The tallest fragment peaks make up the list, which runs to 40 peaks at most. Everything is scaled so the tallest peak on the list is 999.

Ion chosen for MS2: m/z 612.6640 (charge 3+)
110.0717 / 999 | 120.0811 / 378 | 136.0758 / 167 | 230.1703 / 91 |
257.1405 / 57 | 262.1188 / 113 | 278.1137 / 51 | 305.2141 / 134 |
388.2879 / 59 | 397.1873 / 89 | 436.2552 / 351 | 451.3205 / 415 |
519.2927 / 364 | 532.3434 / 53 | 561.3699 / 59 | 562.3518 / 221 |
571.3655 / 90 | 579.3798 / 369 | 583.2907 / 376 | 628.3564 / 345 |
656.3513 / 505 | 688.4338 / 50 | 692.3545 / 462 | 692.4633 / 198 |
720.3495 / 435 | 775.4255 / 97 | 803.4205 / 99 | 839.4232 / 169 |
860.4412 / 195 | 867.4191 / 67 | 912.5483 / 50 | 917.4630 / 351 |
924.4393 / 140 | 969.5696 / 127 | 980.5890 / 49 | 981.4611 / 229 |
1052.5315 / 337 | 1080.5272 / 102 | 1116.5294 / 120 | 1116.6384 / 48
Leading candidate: (tmtpro)-MM(ox)HARFRNPLSR (confidence 0.85) / something else (confidence 0.15)
Modifications: a TMTpro tag on the N-terminus and oxidation on M2; Precursor mass error: -1.6 ppm; Bonds covered: 3 of 11; Species: Homo sapiens; Precursor neutral mass: 1834.970 Da
Peaks accounted for: 110.0717 -> Imm-H, 120.0811 -> Imm-F, 305.2141 -> intact tag, 436.2552 -> b1, 519.2927 -> b2-CH4SO, 583.2907 -> b2, 656.3513 -> b3-CH4SO, 692.3545 -> a3, 720.3495 -> b3, 1116.6384 -> y9

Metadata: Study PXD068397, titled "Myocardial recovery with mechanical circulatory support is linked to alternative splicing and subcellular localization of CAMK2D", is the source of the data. The biological material was derived from Homo sapiens. Heart tissue reduced/alkylated (TCEP, chloroacetamide), SP3 Lys-C/trypsin digestion, TiO2 then Fe-NTA phosphopeptide enrichment, TMTpro labelling, high-pH reversed-phase fractionation into 12 fractions, nanoLC C18 on Q Exactive HF-X, DDA top15 HCD. Enzymatic digestion was performed using trypsin. MS instrument: Q Exactive HF-X. Note that fragments of known charge are reported as if singly charged.